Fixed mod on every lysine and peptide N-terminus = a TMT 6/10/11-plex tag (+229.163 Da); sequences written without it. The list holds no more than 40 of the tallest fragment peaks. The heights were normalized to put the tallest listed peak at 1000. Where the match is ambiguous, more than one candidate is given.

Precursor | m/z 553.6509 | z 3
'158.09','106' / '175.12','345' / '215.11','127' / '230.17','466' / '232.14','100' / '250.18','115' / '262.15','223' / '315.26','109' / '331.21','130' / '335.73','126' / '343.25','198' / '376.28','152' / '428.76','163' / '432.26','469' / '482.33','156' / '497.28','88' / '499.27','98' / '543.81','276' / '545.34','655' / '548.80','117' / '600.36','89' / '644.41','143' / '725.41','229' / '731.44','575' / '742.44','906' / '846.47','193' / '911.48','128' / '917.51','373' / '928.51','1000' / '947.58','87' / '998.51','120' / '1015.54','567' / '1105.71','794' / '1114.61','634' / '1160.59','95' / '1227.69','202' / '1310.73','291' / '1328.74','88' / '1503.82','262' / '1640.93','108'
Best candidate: IRQDADSVITVGR
Probability correct: 99%
Runners-up: n/a
Monoisotopic mass: 1657.9314 Da; Explained intensity: 79%; Protein: Golgi resident protein GCP60 (ACBD3, A0A8C0SB69); Location: 387-399; Organism: Canis lupus; Measured neutral mass: 1657.931 Da; Residues whose order the peaks leave open: Q3-D4
Fragment ions: 158.09: y_1-NH3; 175.12: y_1; 215.11: y_2-NH3; 230.17: whole tag; 232.14: y_2; 250.18: b_2²⁺; 315.26: a_1; 331.21: y_3; 343.25: b_1; 432.26: y_4; 482.33: b_2-NH3; 499.27: b_7-H2O²⁺; 545.34: y_5; 548.80: b_8-H2O²⁺; 644.41: y_6; 725.41: b_4-NH3; 731.44: y_7; 742.44: b_4; 846.47: y_8; 911.48: b_6-NH3; 917.51: y_9; 928.51: b_6; 998.51: b_7-NH3; 1015.54: b_7; 1114.61: b_8; 1160.59: y_11; 1227.69: b_9; 1310.73: b_10-H2O; 1328.74: b_10

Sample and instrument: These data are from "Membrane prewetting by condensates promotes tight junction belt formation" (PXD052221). Sample source (organism): Canis lupus familiaris. Sample conditions: strain: MDCK-II. The protein sample was treated with trypsin for digestion. The mass spectrometer was Orbitrap Fusion Lumos.